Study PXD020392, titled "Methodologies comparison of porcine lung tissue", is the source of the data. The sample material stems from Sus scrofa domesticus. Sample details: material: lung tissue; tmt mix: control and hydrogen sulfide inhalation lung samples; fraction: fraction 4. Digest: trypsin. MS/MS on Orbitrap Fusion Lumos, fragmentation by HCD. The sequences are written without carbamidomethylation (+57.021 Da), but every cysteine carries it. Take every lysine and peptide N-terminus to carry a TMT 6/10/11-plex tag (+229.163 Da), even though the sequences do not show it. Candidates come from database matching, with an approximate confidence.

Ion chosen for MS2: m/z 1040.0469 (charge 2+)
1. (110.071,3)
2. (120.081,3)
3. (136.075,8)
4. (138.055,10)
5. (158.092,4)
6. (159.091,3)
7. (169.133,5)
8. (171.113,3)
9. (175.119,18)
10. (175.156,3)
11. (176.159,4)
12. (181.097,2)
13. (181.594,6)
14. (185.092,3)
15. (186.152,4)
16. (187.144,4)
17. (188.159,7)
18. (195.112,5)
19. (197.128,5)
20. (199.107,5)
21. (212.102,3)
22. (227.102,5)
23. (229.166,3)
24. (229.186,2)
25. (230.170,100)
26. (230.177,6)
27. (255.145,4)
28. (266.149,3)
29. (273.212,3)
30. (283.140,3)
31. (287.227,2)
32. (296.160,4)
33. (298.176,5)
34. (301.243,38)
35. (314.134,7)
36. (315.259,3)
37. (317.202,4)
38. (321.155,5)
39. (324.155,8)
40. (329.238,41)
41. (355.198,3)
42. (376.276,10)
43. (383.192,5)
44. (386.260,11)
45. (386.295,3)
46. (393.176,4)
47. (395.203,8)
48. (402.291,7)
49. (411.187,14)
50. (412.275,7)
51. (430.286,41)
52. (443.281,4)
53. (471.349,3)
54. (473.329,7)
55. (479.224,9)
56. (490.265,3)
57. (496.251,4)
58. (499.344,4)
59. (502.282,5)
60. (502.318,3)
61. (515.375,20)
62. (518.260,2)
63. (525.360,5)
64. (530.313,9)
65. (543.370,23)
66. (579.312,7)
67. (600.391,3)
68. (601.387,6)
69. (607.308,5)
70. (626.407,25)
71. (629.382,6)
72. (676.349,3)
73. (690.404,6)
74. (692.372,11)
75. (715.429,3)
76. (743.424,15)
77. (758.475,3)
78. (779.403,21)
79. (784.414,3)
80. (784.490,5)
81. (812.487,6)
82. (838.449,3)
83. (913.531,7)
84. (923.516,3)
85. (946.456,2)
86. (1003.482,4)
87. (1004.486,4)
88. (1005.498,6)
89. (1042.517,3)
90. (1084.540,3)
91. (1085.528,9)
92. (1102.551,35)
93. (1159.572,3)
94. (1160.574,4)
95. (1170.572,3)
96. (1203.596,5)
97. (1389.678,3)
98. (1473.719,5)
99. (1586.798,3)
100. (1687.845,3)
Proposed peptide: VTIM[+15.9949]WTPPESPVTGYR, 99%
Elemental formula: C92[13C]4H148N21[15N]O27S | Theoretical neutral mass: 2078.0710 Da | Cleavages seen: 12 of 15 | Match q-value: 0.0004
Fragment assignments: y1 at 175.119; y3 at 395.203; y4 at 496.251; y6 at 692.372; y7 at 779.403; y9 at 1005.498; y10 at 1102.551; y11 at 1203.596; y12 at 1389.678; b1 at 329.238; b2 at 430.286; b3 at 543.370; b4 at 690.404; y1-NH3 at 158.092; y2-NH3 at 321.155; y4-NH3 at 479.224; y10-H2O at 1084.540; y10-NH3 at 1085.528; b2-H2O at 412.275; b3-H2O at 525.360; b4-CH4SO at 626.407; b5-CH4SO at 812.487; b6-CH4SO at 913.531; a1 at 301.243; a2 at 402.291; a3 at 515.375; int(PV-CO) at 169.133; int(TP-CO) at 171.113; int(TP-H2O) at 181.097; int(SP) at 185.092; int(PP) at 195.112; int(PV) at 197.128; int(TP) at 199.107; int(PE) at 227.102; int(TPP) at 296.160; int(PVT) at 298.176; int(PES) at 314.134; int(PPE) at 324.155; int(PVTG) at 355.198; int(PPES) at 411.187; int(PVTGY) at 518.260; int(PPESPV) at 607.308; immonium Y at 136.075; immonium W at 159.091; intact tag at 230.170